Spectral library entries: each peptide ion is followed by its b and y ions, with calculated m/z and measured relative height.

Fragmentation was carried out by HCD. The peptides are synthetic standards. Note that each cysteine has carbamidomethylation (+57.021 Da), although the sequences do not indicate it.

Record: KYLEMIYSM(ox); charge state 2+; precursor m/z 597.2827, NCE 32
166.053   100 = y1
253.085   71 = y2
292.166   2 = b2
405.250   6 = b3
416.149   17 = y3
529.233   3 = y4
534.292   5 = b4
665.333   15 = b5
778.417   20 = b6
941.480   11 = b7
1028.512   3 = b8

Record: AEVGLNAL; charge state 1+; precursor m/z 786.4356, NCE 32
201.087   100 = b2
300.155   46 = b3
317.182   34 = y3
357.177   99 = b4
470.261   69 = b5
655.341   61 = b7

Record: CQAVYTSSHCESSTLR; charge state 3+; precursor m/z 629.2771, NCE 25
175.119   1 = y1
289.096   26 = b2
360.134   22 = b3
459.202   10 = b4
495.227   5 = y8++
517.722   2 = b9++
538.743   3 = y9++
563.315   3 = y5
582.259   6 = y10++
597.737   2 = b10++
632.783   21 = y11++
692.357   3 = y6
714.315   67 = y12++
763.849   35 = y13++
799.367   100 = y14++
852.388   6 = y7
863.397   6 = y15++
989.447   1 = y8
1076.479   2 = y9

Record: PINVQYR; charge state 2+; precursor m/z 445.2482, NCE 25
175.119   3 = y1
211.144   19 = b2
325.187   9 = b3
338.182   3 = y2
396.722   1 = y6++
424.255   2 = b4
466.241   9 = y3
565.309   12 = y4
679.352   100 = y5
792.436   27 = y6